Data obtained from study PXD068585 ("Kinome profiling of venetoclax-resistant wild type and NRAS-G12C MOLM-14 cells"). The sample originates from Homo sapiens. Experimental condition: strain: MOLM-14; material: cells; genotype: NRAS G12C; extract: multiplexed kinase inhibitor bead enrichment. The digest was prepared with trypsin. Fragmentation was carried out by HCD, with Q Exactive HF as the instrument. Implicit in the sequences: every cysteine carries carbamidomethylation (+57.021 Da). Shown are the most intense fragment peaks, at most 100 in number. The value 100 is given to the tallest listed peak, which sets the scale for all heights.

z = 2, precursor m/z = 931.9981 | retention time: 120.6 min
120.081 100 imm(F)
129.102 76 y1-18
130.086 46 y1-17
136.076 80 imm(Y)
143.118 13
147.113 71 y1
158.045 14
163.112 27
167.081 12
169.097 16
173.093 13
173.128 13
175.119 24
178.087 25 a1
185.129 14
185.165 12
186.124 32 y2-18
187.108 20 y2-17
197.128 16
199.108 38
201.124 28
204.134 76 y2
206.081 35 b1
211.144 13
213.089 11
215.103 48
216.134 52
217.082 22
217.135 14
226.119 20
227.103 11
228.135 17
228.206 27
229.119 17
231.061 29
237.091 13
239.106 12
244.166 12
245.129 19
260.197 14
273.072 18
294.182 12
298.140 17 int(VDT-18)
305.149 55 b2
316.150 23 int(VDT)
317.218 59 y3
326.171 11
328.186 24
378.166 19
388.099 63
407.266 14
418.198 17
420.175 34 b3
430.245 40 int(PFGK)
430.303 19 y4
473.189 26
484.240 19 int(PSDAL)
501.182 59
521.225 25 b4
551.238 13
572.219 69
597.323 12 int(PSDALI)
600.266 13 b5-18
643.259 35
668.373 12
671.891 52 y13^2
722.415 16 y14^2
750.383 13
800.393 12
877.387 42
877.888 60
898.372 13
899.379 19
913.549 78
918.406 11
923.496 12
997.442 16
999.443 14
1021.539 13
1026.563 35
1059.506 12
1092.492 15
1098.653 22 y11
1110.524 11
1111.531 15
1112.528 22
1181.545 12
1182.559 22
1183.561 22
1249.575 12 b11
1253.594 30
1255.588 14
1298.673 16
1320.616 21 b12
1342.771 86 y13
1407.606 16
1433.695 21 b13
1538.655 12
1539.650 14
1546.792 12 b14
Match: [+42.0106]-YVDTPFGKPSDALILGK [85%]
Elemental formula: C87H135N19O26
Precursor error: -0.5 ppm
Explained intensity: 42%
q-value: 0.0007
Protein: S-methyl-5'-thioadenosine phosphorylase (MTAP, Q13126)
Residues: 33-49
Organism: Homo sapiens
Measured neutral mass: 1861.982 Da
Stretches of unproven order: P5-F6, G7-D11